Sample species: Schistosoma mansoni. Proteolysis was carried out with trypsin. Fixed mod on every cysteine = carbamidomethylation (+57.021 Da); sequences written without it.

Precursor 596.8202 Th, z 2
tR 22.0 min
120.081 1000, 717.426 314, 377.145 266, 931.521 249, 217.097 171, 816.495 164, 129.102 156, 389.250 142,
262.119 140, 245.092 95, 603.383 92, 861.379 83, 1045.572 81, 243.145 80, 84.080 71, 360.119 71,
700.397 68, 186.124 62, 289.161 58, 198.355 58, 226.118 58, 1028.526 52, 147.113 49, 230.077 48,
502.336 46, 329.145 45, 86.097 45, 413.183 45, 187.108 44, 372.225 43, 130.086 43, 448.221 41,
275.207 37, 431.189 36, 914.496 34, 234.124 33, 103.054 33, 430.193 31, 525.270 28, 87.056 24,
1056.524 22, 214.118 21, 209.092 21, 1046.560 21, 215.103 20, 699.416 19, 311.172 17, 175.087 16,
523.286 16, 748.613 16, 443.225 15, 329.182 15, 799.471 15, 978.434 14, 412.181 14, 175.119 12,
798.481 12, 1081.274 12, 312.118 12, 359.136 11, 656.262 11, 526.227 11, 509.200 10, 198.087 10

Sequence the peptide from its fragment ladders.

The uncharged mass of the precursor at m/z 596.8202 (2+) is 1191.626 Da.

Beginning at water plus a proton (19.018), read the y ions from the C-terminus:
y1 147.113: +128.095 = K
y2 275.207: +128.094 = K
y3 389.250: +114.043 = N
y4 502.336: +113.086 = L/I
y5 603.383: +101.047 = T
y6 717.426: +114.043 = N
y7 816.495: +99.069 = V
y8 931.521: +115.026 = D
y9 1045.572: +114.051 = N
Delta mass, final y ion to intact peptide (MH+): 147.06 = F

The b ions, taken from the N-terminus, build up from a proton (1.007):
b2 262.119: +261.112 = a gap that fits F + N (order open)
b3 377.145: +115.026 = D

Calculated mass 1191.625 Da; matched peptide FNDVNTINKK. The mass differences alone cannot distinguish L from I.

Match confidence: near certain
Peak assignments: immonium K-NH3 = 84.08, immonium L/I = 86.10, immonium N = 87.06, immonium F = 120.08, y1-H2O = 129.10, y1-NH3 = 130.09, y1 = 147.11, internal VN-CO = 186.12, internal DV-CO = 187.11, internal VN = 214.12, internal DV = 215.10, internal ND = 230.08, a2 = 234.12, internal NK = 243.15, b2-NH3 = 245.09, b2 = 262.12, y2 = 275.21, internal NTI-H2O = 311.17, internal NDV = 329.15, internal NTI = 329.18, b3-H2O = 359.14, b3-NH3 = 360.12, y3-NH3 = 372.23, b3 = 377.15, y3 = 389.25, internal DVNT = 430.19, internal NTIN = 443.23, y4 = 502.34, y9²⁺ = 523.29, y5 = 603.38, y6-H2O = 699.42, y6-NH3 = 700.40, y6 = 717.43, y7-H2O = 798.48, y7-NH3 = 799.47, y7 = 816.50, y8-NH3 = 914.50, y8 = 931.52, y9 = 1045.57